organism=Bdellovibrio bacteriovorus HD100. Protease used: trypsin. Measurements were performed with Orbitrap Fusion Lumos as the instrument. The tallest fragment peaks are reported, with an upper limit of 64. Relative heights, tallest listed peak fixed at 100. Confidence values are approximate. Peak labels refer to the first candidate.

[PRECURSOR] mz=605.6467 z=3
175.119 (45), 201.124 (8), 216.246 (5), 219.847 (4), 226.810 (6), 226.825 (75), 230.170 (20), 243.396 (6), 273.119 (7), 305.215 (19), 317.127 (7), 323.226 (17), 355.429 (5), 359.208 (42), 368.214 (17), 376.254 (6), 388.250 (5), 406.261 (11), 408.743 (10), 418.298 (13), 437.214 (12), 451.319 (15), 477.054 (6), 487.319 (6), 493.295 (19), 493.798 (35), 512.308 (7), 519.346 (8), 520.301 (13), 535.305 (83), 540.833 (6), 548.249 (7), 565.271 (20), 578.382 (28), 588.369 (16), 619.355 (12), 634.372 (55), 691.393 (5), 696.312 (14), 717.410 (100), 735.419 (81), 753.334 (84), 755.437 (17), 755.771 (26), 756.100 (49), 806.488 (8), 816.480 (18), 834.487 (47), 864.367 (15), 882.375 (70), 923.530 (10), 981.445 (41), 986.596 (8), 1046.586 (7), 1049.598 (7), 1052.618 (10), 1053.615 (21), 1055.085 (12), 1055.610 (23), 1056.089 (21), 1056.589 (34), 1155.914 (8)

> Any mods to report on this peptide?
Yes: a TMTpro tag on the N-terminus.

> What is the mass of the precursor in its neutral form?
Using (m/z − 1.00728) × 3, the mass is 1813.918 Da.

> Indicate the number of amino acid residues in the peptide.
Residues: 13.

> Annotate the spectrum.
| m/z | ion |
|---|---|
| 175.119 | y1 +R |
| 437.214 | y3 +FD |
| 565.271 | y4 +Q |
| 696.312 | y5 +M |
| 753.334 | y6 +G |
| 882.375 | y7 +E |
| 981.445 | y8 +V |
| 406.261 | b1 +(+304.21)-T |
| 535.305 | b2 +E |
| 634.372 | b3 +V |
| 735.419 | b4 +T |
| 834.487 | b5 +V |
| 273.119 | y2-NH3 |
| 548.249 | y4-NH3 |
| 864.367 | y7-H2O |
| 717.410 | b4-H2O |
| 816.480 | b5-H2O |
| 806.488 | a5 |
| 201.124 | internal-VT |
| 317.127 | internal-GMQ |
| 305.215 | intact tag |

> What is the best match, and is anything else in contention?
(+304.21)-TEVTVVEGMQFDR
Confidence: high
Other possibilities: none found